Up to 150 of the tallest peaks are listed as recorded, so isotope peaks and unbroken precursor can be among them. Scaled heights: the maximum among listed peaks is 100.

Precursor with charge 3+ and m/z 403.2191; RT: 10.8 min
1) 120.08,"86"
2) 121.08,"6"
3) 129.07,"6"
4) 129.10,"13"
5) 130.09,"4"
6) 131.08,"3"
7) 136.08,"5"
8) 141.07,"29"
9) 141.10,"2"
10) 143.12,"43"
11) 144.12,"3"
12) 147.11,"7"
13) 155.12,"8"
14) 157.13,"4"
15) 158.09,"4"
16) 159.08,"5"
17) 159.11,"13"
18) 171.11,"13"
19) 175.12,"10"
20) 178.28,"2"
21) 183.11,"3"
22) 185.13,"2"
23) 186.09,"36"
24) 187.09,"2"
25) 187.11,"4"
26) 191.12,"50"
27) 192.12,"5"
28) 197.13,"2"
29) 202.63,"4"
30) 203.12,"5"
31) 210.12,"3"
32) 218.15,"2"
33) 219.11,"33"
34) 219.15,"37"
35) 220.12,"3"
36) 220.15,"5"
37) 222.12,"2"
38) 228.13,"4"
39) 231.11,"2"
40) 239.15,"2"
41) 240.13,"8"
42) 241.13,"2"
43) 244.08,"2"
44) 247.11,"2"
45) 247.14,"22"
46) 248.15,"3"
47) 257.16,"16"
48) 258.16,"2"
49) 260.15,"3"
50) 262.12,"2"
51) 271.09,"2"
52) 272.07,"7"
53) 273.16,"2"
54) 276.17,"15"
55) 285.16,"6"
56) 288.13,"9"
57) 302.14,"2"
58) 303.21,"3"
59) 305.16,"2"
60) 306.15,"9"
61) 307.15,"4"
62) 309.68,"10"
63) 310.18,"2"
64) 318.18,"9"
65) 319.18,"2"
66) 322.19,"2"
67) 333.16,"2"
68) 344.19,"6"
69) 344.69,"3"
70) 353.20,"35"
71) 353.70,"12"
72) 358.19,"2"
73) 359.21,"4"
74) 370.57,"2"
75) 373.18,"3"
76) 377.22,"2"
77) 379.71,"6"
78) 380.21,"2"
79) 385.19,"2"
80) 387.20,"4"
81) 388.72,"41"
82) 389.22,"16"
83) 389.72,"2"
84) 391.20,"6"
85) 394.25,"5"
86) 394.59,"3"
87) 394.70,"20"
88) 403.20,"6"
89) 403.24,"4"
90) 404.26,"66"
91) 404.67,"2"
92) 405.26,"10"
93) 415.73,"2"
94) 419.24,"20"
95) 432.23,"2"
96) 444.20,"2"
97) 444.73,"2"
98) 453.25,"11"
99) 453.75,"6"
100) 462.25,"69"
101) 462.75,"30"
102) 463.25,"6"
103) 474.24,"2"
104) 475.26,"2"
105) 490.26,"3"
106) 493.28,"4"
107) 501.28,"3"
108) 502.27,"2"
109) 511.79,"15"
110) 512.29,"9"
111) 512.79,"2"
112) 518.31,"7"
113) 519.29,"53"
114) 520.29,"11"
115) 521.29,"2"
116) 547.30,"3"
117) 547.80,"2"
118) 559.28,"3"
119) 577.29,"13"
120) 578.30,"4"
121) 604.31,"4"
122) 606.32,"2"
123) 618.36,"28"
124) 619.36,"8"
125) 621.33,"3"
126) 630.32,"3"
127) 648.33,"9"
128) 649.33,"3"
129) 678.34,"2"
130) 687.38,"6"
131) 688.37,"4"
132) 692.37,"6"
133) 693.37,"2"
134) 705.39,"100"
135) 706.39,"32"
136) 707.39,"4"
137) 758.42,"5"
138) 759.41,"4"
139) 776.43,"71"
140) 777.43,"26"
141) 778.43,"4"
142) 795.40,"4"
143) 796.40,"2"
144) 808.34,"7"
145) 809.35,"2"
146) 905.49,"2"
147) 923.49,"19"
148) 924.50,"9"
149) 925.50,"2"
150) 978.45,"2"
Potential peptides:
1) GGAVFASVDTRK (0.99)
Modifications: none; Elemental formula: C52H86N16O17; Calculated mass: 1206.6357 Da; Mass error: -0.2 ppm; Matched intensity: 76%; From protein: ATP-dependent RNA helicase DDX4 (Ddx4, Q61496); Location: 663-674; Neutral mass: 1206.635 Da
Assignments: y1 = 147.11, y2 = 303.21, y3^2 = 202.63, y4 = 519.29, y4^2 = 260.15, y5 = 618.36, y5^2 = 309.68, y6 = 705.39, y6^2 = 353.20, y7 = 776.43, y7^2 = 388.72, y8 = 923.49, y8^2 = 462.25, y9^2 = 511.79, y10^2 = 547.30, b3 = 186.09, b4 = 285.16, b5 = 432.23, y1-H2O = 129.10, y1-NH3 = 130.09, y4-H2O = 501.28, y4-NH3 = 502.27, y6-H2O = 687.38, y6-H2O^2 = 344.19, y7-H2O = 758.42, y7-H2O^2 = 379.71, y8-H2O = 905.49, y8-H2O^2 = 453.25, a3 = 158.09, a4 = 257.16, GA internal = 129.07, AS-CO internal = 131.08, AS-H2O internal = 141.07, AV-CO internal = 143.12, AS internal = 159.08, SV-CO internal = 159.11, AV internal = 171.11, SV internal = 187.11, FA-CO internal = 191.12, FA internal = 219.11, VF-CO internal = 219.15, GAV internal = 228.13, VF internal = 247.14, FAS-H2O internal = 288.13, SVD internal = 302.14, FAS internal = 306.15, AVF internal = 318.18, AVFA internal = 389.22, immonium F = 120.08, immonium F+i = 121.08, AV-CO internal+i = 144.12, b3+i = 187.09, FA-CO internal+i = 192.12, FA internal+i = 220.12, VF-CO internal+i = 220.15, VF internal+i = 248.15, y5^2+i = 310.18, AVF internal+i = 319.18, y6-H2O^2+i = 344.69, y6^2+i = 353.70, y7-H2O^2+i = 380.21, y8-H2O^2+i = 453.75, y8^2+i = 462.75, y8^2+2i = 463.25, y9^2+i = 512.29, y9^2+2i = 512.79, y4+i = 520.29, y4+2i = 521.29, y10^2+i = 547.80, y5+i = 619.36, y6+i = 706.39, y6+2i = 707.39, y7+i = 777.43, y7+2i = 778.43, y8+i = 924.50, y8+2i = 925.50

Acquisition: Sample origin: Mus musculus. Sample details: material: chromatoid body from testis; genotype: control (Smg6 floxed, Ngn3-Cre negative); extract: DDX4 immunoprecipitation (chromatoid body isolation). Protein digestion was performed with trypsin. The measurements used LTQ Orbitrap Elite as the mass spectrometer and HCD for fragmentation.